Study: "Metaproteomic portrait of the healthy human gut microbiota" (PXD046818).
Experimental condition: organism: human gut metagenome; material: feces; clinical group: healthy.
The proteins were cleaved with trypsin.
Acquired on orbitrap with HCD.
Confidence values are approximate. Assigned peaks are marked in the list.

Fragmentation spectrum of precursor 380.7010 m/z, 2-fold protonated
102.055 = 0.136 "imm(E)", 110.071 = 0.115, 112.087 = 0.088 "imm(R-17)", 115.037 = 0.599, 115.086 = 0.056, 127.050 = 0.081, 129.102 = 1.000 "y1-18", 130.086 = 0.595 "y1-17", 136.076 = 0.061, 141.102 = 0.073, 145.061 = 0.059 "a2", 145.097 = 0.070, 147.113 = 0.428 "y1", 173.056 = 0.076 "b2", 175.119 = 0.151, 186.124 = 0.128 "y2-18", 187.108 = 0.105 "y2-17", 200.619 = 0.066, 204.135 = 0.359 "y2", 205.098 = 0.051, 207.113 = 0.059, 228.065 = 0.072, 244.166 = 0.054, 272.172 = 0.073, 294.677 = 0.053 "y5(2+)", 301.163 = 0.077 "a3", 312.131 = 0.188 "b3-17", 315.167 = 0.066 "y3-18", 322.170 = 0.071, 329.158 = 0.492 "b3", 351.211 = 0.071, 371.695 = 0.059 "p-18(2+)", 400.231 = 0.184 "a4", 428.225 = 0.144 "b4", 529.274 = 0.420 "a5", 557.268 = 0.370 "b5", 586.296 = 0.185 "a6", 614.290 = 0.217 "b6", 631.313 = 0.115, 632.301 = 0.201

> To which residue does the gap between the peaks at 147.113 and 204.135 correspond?
The gap is 57.022, which matches glycine (G), residue mass 57.021.

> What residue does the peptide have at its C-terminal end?
K = lysine.

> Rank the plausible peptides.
{"GDRVEGK": "95%"}